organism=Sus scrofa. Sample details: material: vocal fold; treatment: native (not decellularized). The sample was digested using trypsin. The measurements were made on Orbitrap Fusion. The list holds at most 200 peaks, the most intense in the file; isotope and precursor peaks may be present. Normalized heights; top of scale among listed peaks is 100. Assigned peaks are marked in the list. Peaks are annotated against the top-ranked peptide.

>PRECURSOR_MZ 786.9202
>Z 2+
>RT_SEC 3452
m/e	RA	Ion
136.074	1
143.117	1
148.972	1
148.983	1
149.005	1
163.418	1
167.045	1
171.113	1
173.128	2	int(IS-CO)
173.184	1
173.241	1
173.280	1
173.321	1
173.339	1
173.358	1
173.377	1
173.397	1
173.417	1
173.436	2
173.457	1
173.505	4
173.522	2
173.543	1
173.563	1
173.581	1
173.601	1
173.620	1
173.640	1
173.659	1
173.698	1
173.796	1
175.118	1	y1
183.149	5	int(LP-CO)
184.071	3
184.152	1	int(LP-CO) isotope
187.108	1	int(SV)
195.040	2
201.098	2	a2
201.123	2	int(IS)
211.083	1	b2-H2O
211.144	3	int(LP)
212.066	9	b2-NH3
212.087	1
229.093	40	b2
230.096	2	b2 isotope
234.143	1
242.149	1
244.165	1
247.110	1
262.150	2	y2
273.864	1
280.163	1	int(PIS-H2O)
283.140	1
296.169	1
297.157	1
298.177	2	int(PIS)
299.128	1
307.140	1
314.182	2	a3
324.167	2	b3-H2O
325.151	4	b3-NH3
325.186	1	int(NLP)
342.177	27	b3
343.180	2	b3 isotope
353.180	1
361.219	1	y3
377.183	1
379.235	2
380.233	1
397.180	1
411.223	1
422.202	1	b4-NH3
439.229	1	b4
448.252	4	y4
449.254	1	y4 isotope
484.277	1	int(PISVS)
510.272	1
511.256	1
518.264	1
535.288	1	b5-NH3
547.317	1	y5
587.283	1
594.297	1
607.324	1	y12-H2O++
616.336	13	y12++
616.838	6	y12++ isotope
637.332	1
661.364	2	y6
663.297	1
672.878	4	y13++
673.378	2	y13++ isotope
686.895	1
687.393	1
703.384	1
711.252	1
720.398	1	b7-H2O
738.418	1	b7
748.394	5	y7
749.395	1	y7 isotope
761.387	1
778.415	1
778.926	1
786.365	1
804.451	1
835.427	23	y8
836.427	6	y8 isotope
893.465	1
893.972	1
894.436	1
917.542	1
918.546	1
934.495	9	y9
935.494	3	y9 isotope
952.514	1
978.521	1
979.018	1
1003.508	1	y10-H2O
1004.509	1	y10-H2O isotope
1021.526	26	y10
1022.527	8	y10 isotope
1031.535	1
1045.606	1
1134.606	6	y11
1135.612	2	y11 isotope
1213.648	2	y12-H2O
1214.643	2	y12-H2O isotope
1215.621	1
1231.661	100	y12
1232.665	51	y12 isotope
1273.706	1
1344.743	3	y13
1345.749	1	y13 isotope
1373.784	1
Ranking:
* NNLPISVSSNVSVSR (0.99)
PTMs: none; Theoretical neutral mass: 1571.8267 Da; Matched intensity: 86%; Cleavages seen: 13 of 14; Order not shown by the fragments: none